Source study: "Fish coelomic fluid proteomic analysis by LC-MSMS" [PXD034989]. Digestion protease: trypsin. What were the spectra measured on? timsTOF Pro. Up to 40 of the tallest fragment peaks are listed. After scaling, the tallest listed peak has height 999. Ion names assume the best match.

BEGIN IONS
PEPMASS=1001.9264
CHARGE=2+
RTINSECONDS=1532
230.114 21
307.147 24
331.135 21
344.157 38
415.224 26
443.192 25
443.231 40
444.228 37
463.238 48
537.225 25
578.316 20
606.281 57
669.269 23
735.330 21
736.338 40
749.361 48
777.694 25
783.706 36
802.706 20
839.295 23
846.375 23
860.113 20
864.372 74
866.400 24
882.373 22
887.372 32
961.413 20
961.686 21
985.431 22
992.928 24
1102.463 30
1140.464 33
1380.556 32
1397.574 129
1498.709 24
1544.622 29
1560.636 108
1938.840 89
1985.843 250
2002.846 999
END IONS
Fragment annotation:
* 307.15 = y_2+
* 463.24 = y_4+
* 749.36 = y_7+
* 864.37 = y_8+
* 1397.57 = y_12+
* 1560.64 = y_13+
* 887.37 = y_15++
* 230.11 = b_2+
* 344.16 = b_3+
* 443.23 = b_4+
* 606.28 = b_5+
* 735.33 = b_6+
* 882.37 = b_7+
* 846.38 = y_8-H2O+
* 1380.56 = y_12-NH3+
* 992.93 = prec-H2O++
* 2002.85 = prec+
Sequence: TQNVYEM[+15.9949]QEDGTQGVC[+57.0215]K (0.99)
Mods: oxidation on M7 and carbamidomethylation on C16
Theoretical neutral mass: 2001.8408 Da
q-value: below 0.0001